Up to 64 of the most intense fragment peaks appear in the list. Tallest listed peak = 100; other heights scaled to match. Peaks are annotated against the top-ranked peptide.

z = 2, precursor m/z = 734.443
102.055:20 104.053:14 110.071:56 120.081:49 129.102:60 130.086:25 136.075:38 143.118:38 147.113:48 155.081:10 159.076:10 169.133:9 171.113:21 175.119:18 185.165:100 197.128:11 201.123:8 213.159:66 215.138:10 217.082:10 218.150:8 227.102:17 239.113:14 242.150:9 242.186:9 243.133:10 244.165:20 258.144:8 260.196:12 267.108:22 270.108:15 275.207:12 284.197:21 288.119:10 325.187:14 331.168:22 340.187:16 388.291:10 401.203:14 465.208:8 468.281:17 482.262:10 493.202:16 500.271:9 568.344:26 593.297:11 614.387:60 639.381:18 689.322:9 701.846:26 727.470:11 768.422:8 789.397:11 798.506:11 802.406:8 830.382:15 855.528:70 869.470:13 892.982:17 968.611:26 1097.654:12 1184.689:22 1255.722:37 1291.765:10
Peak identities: 102.06 imm(E), 129.10 y1-H2O, 130.09 y1-NH3, 143.12 LG-CO internal, 147.11 y1, 159.08 AS internal, 171.11 LG internal, 185.17 a2, 213.16 b2, 215.14 EL-CO internal, 217.08 SE internal, 227.10 PE internal, 242.15 LGA internal, 242.19 LK internal, 243.13 EL internal, 270.11 ASE-H2O internal, 275.21 y2, 284.20 b3, 288.12 ASE internal, 340.19 LPE internal, 388.29 y3, 401.20 IASE internal, 468.28 PELK internal, 482.26 b5-H2O, 500.27 b5, 614.39 y5, 727.47 y6, 798.51 y7, 855.53 y8, 968.61 y9, 1097.65 y10, 1184.69 y11, 1255.72 y12
Best match: VIASELGALPELKK
Confidence in the match: secure
Mods: none
Explained intensity: 61%
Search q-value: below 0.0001
Source protein: Leucine--tRNA ligase, cytoplasmic (LARS1, A0A671UWT6)
Position in protein: 981-994
Residues whose order the peaks leave open: V1-I2, P10-E11

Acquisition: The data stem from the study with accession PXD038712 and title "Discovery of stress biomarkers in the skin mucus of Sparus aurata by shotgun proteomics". Species: Sparus aurata. For digestion, trypsin was used. The instrument in this experiment was Q Exactive.